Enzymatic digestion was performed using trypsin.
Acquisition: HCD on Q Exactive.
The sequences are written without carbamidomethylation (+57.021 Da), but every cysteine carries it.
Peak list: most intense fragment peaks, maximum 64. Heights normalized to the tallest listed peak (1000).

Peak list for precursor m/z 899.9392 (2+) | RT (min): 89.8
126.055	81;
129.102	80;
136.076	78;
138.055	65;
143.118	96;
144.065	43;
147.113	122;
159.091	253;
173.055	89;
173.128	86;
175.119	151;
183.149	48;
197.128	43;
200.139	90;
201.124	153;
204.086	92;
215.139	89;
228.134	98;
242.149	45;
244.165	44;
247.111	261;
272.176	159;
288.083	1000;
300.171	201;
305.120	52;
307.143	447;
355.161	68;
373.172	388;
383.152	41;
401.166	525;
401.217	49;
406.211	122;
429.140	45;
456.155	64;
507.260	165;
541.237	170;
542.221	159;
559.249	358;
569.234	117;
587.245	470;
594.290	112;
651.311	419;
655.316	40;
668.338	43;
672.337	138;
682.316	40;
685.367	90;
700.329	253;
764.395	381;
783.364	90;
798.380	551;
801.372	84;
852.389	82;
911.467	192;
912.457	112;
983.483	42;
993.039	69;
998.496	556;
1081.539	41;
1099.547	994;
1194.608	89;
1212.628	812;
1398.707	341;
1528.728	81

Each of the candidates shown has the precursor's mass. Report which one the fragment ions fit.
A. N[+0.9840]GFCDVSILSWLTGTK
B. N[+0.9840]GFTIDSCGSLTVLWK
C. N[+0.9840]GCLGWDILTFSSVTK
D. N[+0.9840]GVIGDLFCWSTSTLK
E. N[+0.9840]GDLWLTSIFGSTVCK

E, N[+0.9840]GDLWLTSIFGSTVCK.

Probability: 0.99
Fragment annotation:
ion	m/z
y1-H2O	129.102
y1	147.113
imm. W	159.091
b2	173.055
int(SI-CO)	173.128
int(LT-H2O)	197.128
int(SI)	201.124
int(LT)	215.139
int(LW-CO)	272.176
b3	288.083
int(LW)	300.171
y2	307.143
a4	373.172
b4-H2O	383.152
b4	401.166
int(WLT)	401.217
y3	406.211
y4	507.260
a5	559.249
b5-H2O	569.234
b5	587.245
y5	594.290
y6	651.311
a6	672.337
b6-H2O	682.316
b6	700.329
b7-H2O	783.364
y7	798.380
b7	801.372
y8	911.467
b9-H2O	983.483
y9	998.496
y10-H2O	1081.539
y10	1099.547
y11-H2O	1194.608
y11	1212.628
y12	1398.707